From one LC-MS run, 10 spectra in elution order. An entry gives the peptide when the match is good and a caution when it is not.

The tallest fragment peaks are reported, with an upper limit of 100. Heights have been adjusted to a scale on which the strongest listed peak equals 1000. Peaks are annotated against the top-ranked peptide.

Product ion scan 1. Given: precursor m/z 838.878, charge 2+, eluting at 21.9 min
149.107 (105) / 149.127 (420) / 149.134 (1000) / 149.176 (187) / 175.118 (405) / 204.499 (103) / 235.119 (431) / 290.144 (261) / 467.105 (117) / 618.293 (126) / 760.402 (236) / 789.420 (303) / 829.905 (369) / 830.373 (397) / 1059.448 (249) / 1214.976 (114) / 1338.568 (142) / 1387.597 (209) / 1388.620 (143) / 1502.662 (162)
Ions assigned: y1 175.118 | b2 235.119 | y2 290.144 | y5 618.293 | precursor-NH3 2+ 830.373 | b9 1059.448 | y11-NH3 1338.568 | b12 1387.597 | b13 1502.662
Ranked matches:
1. PHSPQYPHDGRDDR (80%)
2. another sequence or form (20%)

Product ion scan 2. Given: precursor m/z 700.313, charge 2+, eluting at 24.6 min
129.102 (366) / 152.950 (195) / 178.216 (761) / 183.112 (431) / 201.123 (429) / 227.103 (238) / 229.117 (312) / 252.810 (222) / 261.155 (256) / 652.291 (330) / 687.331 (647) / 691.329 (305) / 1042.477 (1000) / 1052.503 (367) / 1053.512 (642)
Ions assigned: y1-H2O 129.102 | a2 201.123 | int(EP) 227.103 | b2 229.117 | y2 261.155 | y6 687.331 | y9 1042.477
Ranked matches:
1. EVEPEEPEAENK (90%)
Explained intensity: 50%; Cleavages seen: 4 of 11; Protein's organism: Homo sapiens; Specificity: one end was not made by the enzyme

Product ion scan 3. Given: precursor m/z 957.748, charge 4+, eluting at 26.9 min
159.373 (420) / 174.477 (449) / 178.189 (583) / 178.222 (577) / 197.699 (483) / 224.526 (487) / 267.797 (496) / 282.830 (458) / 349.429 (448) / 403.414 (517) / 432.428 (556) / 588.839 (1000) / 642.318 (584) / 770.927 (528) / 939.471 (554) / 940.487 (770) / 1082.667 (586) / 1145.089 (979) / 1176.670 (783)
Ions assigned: y11 2+ 588.839 | b16 2+ 770.927 | b20 2+ 940.487 | y11 1176.670
Ranked matches:
1. KPAPAPPKPGNPPPGHPGGQSSSGTSQHPPSLSPKPPTR as its M+1 isotope (60%)
2. another sequence or form (40%)

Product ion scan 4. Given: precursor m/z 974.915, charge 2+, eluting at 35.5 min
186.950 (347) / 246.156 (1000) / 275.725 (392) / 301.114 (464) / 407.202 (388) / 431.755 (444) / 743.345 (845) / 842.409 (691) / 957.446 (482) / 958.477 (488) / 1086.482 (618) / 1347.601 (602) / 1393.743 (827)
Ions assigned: y2 246.156 | b4 301.114 | y7 743.345 | y8 842.409 | y9 957.446 | y10 1086.482 | y12 1347.601
Ranked matches:
1. AGGDATENFEDVGHSTDAR (90%)
Explained intensity: 62%; Cleavages seen: 7 of 18; Protein's organism: Homo sapiens; Specificity: one end was not made by the enzyme

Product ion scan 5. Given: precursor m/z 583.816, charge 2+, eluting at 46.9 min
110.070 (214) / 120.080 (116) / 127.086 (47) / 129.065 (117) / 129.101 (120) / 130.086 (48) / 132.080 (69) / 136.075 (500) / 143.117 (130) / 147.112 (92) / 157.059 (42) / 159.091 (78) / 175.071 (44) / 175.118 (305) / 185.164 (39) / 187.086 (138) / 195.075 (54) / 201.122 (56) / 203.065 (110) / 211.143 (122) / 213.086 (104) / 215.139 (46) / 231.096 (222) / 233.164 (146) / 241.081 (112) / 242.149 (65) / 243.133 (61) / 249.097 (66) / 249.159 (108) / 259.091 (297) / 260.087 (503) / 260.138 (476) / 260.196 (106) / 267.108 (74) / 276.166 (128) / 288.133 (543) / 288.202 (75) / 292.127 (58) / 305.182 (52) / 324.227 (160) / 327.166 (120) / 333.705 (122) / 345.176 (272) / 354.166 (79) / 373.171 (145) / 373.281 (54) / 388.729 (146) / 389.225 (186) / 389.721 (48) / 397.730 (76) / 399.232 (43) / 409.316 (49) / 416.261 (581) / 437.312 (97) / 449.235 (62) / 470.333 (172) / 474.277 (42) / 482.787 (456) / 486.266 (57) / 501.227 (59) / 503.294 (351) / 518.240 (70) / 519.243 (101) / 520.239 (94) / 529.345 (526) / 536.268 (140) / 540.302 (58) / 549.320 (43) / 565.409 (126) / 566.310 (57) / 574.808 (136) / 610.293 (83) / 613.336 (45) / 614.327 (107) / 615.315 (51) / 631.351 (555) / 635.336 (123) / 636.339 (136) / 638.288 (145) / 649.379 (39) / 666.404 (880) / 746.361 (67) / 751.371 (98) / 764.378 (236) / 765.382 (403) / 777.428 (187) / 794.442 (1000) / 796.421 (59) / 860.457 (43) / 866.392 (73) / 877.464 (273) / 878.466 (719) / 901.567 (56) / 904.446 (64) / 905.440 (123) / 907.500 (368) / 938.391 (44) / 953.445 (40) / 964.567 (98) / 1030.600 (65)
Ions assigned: immonium H 110.070 | a2 175.071 | y1 175.118 | b2 203.065 | int(LGA) 242.149 | b3 260.087 | y2 288.202 | y6 2+ 333.705 | a4 345.176 | b4 373.171 | y7-NH3 2+ 389.225 | y7 2+ 397.730 | y4-NH3 399.232 | y4 416.261 | y9-NH3 2+ 474.277 | y9 2+ 482.787 | b5 501.227 | y5 529.345 | y10 2+ 540.302 | precursor-H2O 2+ 574.808 | a6 610.293 | b6 638.288 | y6-NH3 649.379 | y6 666.404 | b7 751.371 | y7-NH3 777.428 | y9 964.567
Ranked matches:
1. SDGIQHLGALR (99%)
Explained intensity: 33%; Cleavages seen: 9 of 10; Protein's organism: Homo sapiens; Specificity: one end was not made by the enzyme

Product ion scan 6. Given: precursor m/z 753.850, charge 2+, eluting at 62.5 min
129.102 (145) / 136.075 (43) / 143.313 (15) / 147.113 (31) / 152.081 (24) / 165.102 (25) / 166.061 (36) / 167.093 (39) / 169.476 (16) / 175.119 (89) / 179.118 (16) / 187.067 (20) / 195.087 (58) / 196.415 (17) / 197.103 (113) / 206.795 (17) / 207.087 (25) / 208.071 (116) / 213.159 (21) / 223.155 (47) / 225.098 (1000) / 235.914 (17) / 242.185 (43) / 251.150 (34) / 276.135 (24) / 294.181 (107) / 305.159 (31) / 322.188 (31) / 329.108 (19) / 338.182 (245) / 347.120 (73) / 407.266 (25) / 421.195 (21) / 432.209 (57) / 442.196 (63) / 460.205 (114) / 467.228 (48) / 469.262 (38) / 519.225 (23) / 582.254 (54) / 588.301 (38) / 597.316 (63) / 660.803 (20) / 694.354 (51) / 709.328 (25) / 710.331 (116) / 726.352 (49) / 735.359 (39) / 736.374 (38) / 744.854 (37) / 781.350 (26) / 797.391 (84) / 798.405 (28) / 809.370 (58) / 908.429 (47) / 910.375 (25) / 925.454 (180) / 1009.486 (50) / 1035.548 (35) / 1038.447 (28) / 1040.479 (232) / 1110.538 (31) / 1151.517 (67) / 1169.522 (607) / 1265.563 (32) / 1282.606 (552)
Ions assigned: y1 175.119 | a2 197.103 | b2-H2O 207.087 | int(HI-CO) 223.155 | b2 225.098 | int(HI) 251.150 | int(QF) 276.135 | y2-NH3 305.159 | y2 322.188 | b3 338.182 | b4 467.228 | y3 469.262 | b5 582.254 | y4 597.316 | y5-NH3 709.328 | y11 2+ 710.331 | y5 726.352 | precursor-H2O 2+ 744.854 | b7 781.350 | y6 797.391 | y7-NH3 908.429 | y7 925.454 | b9 1038.447 | y8 1040.479 | y9-H2O 1151.517 | y9 1169.522 | y10-NH3 1265.563 | y10 1282.606
Ranked matches:
1. SHIEDQAEQFFR (99%)
Explained intensity: 71%; Cleavages seen: 11 of 11; Protein's organism: Homo sapiens; Specificity: one end was not made by the enzyme

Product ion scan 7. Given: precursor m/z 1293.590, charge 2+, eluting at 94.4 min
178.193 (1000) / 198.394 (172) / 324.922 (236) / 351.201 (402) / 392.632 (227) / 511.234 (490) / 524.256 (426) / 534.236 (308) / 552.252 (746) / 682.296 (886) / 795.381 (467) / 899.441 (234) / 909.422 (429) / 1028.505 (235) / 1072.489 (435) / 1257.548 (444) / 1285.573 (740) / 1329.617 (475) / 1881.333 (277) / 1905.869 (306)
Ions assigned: y3 351.201 | y4 511.234 | a6 524.256 | b6-H2O 534.236 | b6 552.252 | y6 682.296 | y7 795.381 | b9 899.441 | y8 909.422 | b10 1028.505 | y9 1072.489 | b12 1257.548 | y12 1329.617
Ranked matches:
1. NGATAHPHIENDGTVYNIGNC(cam)FGK (90%)
Explained intensity: 67%; Cleavages seen: 10 of 23; Protein's organism: Homo sapiens; Specificity: one end was not made by the enzyme

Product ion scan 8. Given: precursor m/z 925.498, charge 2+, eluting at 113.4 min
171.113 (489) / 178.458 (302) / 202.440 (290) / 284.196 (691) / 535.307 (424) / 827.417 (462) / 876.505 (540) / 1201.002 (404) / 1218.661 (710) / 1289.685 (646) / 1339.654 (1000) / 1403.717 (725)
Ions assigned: b2 171.113 | b3 284.196 | y5 535.307 | y8 876.505 | y11 1218.661 | y12 1289.685 | y13 1403.717
Ranked matches:
1. VALYNAENVEVILTSSK (90%)
Explained intensity: 63%; Cleavages seen: 7 of 16; Protein's organism: Homo sapiens; Specificity: one end was not made by the enzyme

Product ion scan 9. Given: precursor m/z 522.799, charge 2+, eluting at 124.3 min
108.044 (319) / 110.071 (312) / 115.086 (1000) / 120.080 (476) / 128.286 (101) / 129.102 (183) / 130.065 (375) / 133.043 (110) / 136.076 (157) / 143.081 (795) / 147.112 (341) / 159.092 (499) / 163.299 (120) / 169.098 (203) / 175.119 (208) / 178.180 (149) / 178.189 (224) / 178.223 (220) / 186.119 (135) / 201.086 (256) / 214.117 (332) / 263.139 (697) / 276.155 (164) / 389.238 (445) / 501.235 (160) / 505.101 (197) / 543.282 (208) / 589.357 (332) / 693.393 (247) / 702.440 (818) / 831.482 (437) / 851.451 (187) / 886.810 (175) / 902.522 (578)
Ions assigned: a2 115.086 | y1-H2O 129.102 | b2 143.081 | y1 147.112 | int(AE) 201.086 | b3 214.117 | y2 276.155 | y3 389.238 | b6 543.282 | y5 589.357 | y6 702.440 | y7 831.482 | y8 902.522
Ranked matches:
1. AAAELSLLEK (99%)
Explained intensity: 53%; Cleavages seen: 8 of 9; Protein's organism: Homo sapiens; Specificity: one end was not made by the enzyme

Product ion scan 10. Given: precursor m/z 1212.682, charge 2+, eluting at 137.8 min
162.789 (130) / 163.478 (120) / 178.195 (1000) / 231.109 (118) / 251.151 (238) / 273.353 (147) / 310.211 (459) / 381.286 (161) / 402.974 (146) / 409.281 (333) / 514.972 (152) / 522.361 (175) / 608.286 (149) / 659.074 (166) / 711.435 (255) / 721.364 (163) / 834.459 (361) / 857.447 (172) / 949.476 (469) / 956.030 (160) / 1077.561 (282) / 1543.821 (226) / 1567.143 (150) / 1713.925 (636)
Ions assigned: int(IPV) 310.211 | int(PVLV) 409.281 | b5 608.286 | y7 711.435 | b6 721.364 | b7 834.459 | b8 949.476 | b9 1077.561 | b13 1543.821 | b15 1713.925
Ranked matches:
1. NELHNLLDKPQLQGIPVLVLGN (90%)
Explained intensity: 52%; Cleavages seen: 7 of 21; Specificity: one end was not made by the enzyme

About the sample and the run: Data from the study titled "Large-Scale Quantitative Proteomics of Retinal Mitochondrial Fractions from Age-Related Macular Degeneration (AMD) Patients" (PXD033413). Source organism: Homo sapiens. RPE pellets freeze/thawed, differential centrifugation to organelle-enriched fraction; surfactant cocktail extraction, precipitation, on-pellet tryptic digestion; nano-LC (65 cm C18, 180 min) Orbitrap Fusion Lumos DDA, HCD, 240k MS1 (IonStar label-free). Recorded for this sample: material: retinal pigment epithelium, organelle-enriched fraction; clinical group: early AMD (Minnesota Grading System stage 2). The protein sample was treated with trypsin for digestion. The experiment used Orbitrap Fusion Lumos as its mass spectrometer.